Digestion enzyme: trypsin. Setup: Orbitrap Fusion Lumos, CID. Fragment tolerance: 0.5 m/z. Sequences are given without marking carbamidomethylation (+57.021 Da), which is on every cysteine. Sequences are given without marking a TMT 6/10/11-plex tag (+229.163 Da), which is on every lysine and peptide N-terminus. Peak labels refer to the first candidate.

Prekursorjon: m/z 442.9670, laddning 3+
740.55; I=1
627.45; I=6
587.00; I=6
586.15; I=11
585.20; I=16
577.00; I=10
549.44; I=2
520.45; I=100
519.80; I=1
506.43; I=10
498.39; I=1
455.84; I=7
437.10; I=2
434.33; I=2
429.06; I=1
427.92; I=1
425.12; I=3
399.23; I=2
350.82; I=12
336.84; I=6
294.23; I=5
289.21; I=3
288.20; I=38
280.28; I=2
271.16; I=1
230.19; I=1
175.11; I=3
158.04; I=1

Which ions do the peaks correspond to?
  175.11 y1+
  288.20 y2+
  294.23 b1++
  350.82 b2++
  437.10 precursor-H2O+++
  455.84 b4++
  520.45 b5++
  577.00 b6++
  627.45 y5+
  740.55 y6+

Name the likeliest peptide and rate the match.
KLPIELR
Confidence: 0.99

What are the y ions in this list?
y1, y2, y5 and y6.

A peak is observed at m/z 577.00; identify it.
The ion b6++ gives the peak at m/z 577.00; it corresponds to the first 6 residues (KLPIEL), charge 2+.

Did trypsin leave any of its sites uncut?
1, C-terminal to K1.